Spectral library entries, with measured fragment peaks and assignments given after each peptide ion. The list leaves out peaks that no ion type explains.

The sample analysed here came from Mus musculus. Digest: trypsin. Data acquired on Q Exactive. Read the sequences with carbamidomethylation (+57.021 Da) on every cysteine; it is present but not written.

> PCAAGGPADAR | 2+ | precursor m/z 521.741
[
133.043,8 "immonium C(cam)"
158.092,2 "y1-17"
175.119,12 "y1"
204.080,10 "internal CA-28"
229.129,3 "y2-17"
230.096,48 "a2"
232.075,11 "internal CA"
246.156,92 "y2"
258.090,72 "b2"
284.123,2 "internal PAD"
301.132,4 "a3"
303.112,9 "internal CAA"
329.128,37 "b3"
361.184,3 "y3"
372.170,4 "a4"
400.165,17 "b4"
429.193,2 "a5"
457.187,3 "b5"
464.206,3 "y10-18^2"
473.214,7 "y10^2"
512.250,2 "y5-17"
514.207,3 "b6"
529.273,12 "y5"
586.294,14 "y6"
626.284,2 "y7-17"
643.316,58 "y7"
697.329,2 "y8-17"
714.352,64 "y8"
785.389,100 "y9"
797.324,11 "b9"
928.385,2 "y10-17"
945.420,48 "y10"
]
Estimated confidence: 99%